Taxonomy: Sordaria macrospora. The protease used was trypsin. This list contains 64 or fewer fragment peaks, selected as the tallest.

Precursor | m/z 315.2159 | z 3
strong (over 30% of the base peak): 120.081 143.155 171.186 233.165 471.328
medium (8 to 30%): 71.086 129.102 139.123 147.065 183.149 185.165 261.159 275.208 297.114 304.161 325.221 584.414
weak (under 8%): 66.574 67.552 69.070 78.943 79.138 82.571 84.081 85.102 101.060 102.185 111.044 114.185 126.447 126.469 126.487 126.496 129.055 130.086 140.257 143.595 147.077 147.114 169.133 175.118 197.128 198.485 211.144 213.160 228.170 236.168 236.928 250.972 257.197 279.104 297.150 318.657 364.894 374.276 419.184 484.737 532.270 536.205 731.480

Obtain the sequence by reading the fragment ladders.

The 3+ precursor at m/z 315.2159 corresponds to a neutral mass of 942.626 Da.

y-ion ladder, read starting at the C-terminus, from H2O plus a proton (19.018):
y1 147.114: +128.096 = K
y2 275.208: +128.094 = K
y3 374.276: +99.068 = V
y4 471.328: +97.052 = P
y5 584.414: +113.086 = L/I
y6 731.480: +147.066 = F
The whole peptide (MH+) lies 212.15 above the last y ion, matching a gap that fits L/I + V (order open)

That gives (212.15 Da)FLPVKK; these steps do not settle the rest. I and L are not distinguished.

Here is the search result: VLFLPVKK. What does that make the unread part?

The gap of 212.15 is VL, calculated 212.152.
Peptide mass: 942.627 Da (calculated).

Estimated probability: 99%
Annotated peaks:
- y4, 471.33
- Imm-F, 120.08
- y1-H2O, 129.10
- a2, 185.17
- y5, 584.41
- y2, 275.21
- int(PVK), 325.22
- Imm-K-NH3, 84.08
- y2-H2O, 257.20
- y6, 731.48
- y3, 374.28
- b2, 213.16
- y1, 147.11
- y1-NH3, 130.09
- y4(2+), 236.17